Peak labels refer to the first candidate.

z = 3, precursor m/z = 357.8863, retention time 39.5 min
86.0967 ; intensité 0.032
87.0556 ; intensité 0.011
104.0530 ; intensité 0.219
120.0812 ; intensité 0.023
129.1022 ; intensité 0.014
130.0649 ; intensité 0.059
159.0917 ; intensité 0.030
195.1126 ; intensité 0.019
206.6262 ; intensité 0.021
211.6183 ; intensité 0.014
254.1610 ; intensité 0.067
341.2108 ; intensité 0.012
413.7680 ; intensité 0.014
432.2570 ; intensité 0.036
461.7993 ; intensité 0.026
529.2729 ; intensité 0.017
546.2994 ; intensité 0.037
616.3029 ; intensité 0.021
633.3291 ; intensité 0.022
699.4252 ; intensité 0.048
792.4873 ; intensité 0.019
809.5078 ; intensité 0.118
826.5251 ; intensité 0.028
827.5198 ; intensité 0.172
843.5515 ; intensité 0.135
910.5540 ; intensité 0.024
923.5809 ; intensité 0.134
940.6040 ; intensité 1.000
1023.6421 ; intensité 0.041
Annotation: 843.5515 y7; 940.6040 y8 +P; 826.5251 y7-NH3; 413.7680 y7-NH3²⁺; 923.5809 y8-NH3; 461.7993 y8-H2O²⁺; 86.0967 Imm-L/I; 104.0530 Imm-M
Likeliest peptide: MPSARLRKL
Certainty: fairly confident, 90%
Monoisotopic mass: 1070.6383 Da; Share of listed intensity explained: 66%; Taxon: Homo sapiens; Measured neutral mass: 1070.637 Da; Residues the ladder does not order: S3-L9

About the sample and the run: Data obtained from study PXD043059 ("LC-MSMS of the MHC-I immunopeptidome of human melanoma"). Origin (species): Homo sapiens. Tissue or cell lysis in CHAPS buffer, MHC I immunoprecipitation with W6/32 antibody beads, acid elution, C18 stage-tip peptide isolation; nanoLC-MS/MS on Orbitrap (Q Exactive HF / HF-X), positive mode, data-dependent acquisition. Sample details: extract: MHC class I immunoprecipitated peptides. These are peptides measured without any protease digest.